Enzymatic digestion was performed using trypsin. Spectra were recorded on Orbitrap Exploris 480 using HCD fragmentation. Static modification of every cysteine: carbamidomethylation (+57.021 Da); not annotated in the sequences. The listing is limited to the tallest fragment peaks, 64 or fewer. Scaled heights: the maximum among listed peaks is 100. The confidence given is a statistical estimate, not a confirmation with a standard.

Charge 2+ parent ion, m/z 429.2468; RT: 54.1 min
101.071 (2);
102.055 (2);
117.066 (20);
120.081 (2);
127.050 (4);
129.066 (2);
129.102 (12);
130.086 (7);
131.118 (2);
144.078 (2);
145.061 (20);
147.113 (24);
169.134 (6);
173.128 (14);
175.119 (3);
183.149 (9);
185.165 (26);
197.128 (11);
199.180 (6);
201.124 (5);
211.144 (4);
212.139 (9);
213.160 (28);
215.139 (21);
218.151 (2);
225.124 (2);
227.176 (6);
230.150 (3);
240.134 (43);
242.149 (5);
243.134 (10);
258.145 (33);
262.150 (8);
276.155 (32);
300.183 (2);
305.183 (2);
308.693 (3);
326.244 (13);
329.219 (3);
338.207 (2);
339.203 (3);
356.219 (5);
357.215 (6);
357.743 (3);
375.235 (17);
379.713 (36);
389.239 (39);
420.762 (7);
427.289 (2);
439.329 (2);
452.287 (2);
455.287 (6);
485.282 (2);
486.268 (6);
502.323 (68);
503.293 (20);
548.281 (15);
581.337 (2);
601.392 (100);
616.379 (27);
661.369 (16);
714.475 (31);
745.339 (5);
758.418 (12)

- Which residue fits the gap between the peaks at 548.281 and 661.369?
  The two peaks differ by 113.088; this matches leucine or isoleucine (L/I), residue mass 113.084.

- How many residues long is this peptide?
  Residue count: 8.

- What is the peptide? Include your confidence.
  VPLGWSAK (99%)

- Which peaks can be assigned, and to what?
  y1-H2O (129.102); y1-NH3 (130.086); y1 (147.113); a2 (169.134); b2 (197.128); y2-NH3 (201.124); y2 (218.151); y3 (305.183); y7(2+) (379.713); y5 (548.281); y6 (661.369); y7 (758.418)
Likely co-fragmented peptide: GSIVIIEK, charge 2, m/z 429.77; its peaks: b2 (145.061); b3 (258.145); y2 (276.155); b4 (357.215); y3 (389.239); y4 (502.323); y5 (601.392); y6 (714.475)